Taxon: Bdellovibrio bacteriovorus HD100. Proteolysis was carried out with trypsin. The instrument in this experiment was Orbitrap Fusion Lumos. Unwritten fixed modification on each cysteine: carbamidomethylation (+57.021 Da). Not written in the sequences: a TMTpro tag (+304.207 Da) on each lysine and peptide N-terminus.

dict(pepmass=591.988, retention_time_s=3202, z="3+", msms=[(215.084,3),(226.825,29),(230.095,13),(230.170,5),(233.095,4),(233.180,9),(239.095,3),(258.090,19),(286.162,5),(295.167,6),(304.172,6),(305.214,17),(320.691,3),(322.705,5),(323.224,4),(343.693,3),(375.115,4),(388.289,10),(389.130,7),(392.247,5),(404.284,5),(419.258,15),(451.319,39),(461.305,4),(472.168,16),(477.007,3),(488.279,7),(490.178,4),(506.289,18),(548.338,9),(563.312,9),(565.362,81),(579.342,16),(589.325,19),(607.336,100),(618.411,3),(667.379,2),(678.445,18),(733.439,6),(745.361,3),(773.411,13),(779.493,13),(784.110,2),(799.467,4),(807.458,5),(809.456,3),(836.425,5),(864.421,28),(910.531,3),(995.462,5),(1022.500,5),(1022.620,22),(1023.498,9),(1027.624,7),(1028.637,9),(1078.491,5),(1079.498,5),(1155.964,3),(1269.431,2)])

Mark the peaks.
451.319 y1; 565.362 y2; 678.445 y3; 779.493 y4; 910.531 y5; 419.258 b1; 506.289 b2; 607.336 b3; 864.421 b5; 995.462 b6; 548.338 y2-NH3; 488.279 b2-H2O; 589.325 b3-H2O; 1078.491 b7-H2O; 579.342 a3; 836.425 a5; 215.084 MT-H2O internal; 230.095 PC-CO internal; 233.095 MT internal; 258.090 PC internal; 389.130 PCM internal; 490.178 TPCM internal; 305.214 tag ion; 1079.498 b7-H2O M+1

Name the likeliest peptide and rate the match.
  NSTPCMTINK [confident]